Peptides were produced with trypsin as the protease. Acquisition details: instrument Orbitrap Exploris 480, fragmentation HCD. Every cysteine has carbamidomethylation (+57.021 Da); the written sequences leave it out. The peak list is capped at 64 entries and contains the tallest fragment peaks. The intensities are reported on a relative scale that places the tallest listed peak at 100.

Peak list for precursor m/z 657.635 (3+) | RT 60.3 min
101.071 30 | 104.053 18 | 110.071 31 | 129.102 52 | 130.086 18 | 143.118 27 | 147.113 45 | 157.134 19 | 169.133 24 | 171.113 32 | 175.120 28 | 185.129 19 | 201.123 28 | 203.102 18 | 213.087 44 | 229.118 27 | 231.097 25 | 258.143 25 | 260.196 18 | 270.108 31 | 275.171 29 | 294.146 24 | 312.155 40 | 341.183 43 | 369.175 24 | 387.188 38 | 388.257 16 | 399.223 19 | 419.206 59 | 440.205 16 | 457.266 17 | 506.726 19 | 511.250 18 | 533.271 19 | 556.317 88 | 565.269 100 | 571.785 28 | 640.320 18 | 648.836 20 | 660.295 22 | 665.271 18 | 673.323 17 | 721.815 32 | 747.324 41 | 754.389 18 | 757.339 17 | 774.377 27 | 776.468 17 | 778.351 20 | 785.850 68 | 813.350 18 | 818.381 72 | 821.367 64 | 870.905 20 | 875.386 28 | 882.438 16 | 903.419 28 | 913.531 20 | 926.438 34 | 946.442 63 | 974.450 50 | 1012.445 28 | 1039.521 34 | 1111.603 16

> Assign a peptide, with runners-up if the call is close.
ETVAGAGELMHQSPDDASR
How sure: 99%
Alternative assignments: none

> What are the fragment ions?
{"101.071": "immonium Q", "104.053": "immonium M", "110.071": "immonium H", "175.120": "y1", "203.102": "a2", "213.087": "b2-H2O", "231.097": "b2", "312.155": "b3-H2O", "506.726": "y9²⁺", "511.250": "b6-H2O", "660.295": "y6", "721.815": "y13²⁺", "747.324": "y7", "757.339": "y14²⁺", "785.850": "y15²⁺", "821.367": "y16²⁺", "870.905": "y17²⁺", "875.386": "y8", "1012.445": "y9"}
Probable co-eluting peptide: DGPVQGNLDPM[Oxidation]R, 2+, precursor 657.81. Ions: b3 270.108, b4 369.175, y3 419.206, y7 818.381, y8 946.442